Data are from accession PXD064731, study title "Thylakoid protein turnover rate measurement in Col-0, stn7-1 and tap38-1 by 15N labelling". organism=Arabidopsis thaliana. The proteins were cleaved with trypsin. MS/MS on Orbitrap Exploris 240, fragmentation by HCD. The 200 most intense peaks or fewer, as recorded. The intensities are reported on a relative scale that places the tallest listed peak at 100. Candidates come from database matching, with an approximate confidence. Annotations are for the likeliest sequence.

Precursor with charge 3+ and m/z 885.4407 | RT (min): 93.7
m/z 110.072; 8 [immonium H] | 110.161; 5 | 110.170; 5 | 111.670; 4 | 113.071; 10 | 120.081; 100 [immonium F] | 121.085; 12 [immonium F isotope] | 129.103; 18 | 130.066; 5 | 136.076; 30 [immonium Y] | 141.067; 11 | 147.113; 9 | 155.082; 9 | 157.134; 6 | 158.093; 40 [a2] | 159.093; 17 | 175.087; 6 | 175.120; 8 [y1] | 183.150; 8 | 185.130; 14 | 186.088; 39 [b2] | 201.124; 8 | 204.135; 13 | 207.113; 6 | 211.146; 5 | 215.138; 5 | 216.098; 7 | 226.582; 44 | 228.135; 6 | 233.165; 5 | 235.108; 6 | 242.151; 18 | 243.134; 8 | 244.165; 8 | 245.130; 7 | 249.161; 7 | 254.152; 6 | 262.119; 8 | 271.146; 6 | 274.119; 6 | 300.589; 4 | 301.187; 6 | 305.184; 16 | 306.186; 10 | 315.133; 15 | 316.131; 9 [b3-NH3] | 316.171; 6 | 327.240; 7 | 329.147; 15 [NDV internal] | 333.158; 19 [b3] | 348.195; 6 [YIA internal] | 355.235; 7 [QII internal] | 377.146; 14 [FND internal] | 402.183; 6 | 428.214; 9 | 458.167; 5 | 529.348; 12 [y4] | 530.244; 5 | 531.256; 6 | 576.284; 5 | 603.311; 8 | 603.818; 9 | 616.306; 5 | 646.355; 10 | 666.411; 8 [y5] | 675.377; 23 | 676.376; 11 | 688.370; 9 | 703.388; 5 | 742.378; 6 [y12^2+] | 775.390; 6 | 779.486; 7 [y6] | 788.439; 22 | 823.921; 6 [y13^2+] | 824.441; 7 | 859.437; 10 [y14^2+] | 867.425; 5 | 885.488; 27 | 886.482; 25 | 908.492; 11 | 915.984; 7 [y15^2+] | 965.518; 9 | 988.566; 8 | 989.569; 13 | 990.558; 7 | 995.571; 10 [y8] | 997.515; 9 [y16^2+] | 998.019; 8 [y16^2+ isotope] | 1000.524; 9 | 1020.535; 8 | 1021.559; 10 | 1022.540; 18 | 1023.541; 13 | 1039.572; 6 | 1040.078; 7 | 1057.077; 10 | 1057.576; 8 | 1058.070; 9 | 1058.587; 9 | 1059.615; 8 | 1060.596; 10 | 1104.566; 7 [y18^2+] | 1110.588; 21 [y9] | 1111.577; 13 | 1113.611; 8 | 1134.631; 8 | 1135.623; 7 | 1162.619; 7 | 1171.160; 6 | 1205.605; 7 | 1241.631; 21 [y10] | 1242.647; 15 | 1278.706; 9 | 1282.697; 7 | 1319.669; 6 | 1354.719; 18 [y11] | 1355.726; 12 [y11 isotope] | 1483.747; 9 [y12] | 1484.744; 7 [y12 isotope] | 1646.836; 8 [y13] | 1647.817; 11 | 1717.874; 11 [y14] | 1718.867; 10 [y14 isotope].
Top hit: NAFNDVYIAYELMDTDLHQIIR (0.99)
Mods: none
Monoisotopic mass: 2653.2846 Da
Share of listed intensity explained: 38%
Bonds covered: 16 of 21
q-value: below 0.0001
Probably mixed in: ANELFVGRVAM(ox)IGFAASLLGEALTGK (3+, m/z 884.49): y1 147.113, y2 204.135, y3 305.184, b3 315.133, b4 428.214, y10 988.566, y11 1059.615